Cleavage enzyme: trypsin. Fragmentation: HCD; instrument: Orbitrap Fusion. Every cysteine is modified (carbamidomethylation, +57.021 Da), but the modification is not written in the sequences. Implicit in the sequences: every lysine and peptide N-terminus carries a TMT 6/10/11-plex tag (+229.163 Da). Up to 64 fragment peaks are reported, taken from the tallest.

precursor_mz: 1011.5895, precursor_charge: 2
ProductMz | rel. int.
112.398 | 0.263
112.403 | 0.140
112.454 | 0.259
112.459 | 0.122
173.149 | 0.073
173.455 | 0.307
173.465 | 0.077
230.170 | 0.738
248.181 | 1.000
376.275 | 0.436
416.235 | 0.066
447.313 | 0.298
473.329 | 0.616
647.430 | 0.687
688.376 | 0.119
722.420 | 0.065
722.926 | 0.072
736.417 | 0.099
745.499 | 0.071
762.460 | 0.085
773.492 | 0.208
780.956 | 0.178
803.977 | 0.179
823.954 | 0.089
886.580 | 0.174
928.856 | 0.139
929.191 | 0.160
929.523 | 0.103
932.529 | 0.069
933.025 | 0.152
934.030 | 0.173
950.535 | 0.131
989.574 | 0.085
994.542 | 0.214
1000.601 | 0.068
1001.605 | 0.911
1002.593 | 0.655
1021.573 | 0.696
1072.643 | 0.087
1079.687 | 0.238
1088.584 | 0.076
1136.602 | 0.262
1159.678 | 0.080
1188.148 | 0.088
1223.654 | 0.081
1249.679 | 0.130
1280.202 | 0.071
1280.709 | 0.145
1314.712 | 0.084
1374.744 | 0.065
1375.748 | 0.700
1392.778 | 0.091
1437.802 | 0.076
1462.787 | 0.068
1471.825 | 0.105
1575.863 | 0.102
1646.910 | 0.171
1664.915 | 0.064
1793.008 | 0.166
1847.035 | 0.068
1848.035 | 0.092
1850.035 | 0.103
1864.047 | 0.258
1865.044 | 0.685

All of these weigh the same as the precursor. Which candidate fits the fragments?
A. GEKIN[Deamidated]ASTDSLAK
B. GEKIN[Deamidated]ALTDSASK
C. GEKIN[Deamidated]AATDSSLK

GEKIN[Deamidated]ASTDSLAK, listed as A.

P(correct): 0.99
Marked peaks: {"230.170": "tag ion", "376.275": "y1", "416.235": "b2", "447.313": "y2", "647.430": "y4", "688.376": "b9^2+", "745.499": "a3", "762.460": "y5", "773.492": "b3", "803.977": "y11^2+", "823.954": "b12^2+", "886.580": "b4", "932.529": "y7-H2O", "950.535": "y7", "1001.605": "b5", "1002.593": "precursor-H2O^2+", "1021.573": "y8", "1072.643": "b6", "1136.602": "y9", "1159.678": "b7", "1249.679": "y10", "1375.748": "b9", "1462.787": "b10", "1575.863": "b11", "1646.910": "b12"}